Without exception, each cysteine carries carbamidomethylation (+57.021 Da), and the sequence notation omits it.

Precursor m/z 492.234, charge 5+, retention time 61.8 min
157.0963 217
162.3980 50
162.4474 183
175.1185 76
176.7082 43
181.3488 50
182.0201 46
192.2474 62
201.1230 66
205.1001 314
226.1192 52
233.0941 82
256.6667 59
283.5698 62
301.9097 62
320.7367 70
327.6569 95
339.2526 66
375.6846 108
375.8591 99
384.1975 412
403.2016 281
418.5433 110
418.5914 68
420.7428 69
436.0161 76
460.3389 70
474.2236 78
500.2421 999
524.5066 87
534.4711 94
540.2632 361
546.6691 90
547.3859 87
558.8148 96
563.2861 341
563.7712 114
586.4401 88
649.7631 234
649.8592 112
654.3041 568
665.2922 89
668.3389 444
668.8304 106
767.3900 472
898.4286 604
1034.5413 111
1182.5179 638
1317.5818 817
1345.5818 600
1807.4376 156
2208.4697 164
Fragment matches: 175.1185: y1+ +R, 403.2016: y3+ +NN, 540.2632: y4+ +H, 654.3041: y5+ +N, 327.6569: y5++, 767.3900: y6+ +L, 384.1975: y6++, 898.4286: y7+ +M, 500.2421: y8++ +T, 1182.5179: b10+, 1345.5818: b11+ +Y, 375.6846: y6-NH3++, 226.1192: b2-H2O+, 1317.5818: a11+, 205.1001: TM-CO internal, 233.0941: TM internal
ID: DKVDLEHQCGYITMLNHNNR (fairly high, 90%)
Mods: only the fixed ones; Molecular formula: C102H161N33O34S2; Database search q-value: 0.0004; Observed mass: 2456.134 Da; Residues the ladder does not order: D1-G10

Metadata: Source organism: Carassius carassius. Sample details: material: brain; extract: phosphopeptides (TiO2 enrichment). Digestion was done with trypsin. For these measurements the instrument was Q Exactive.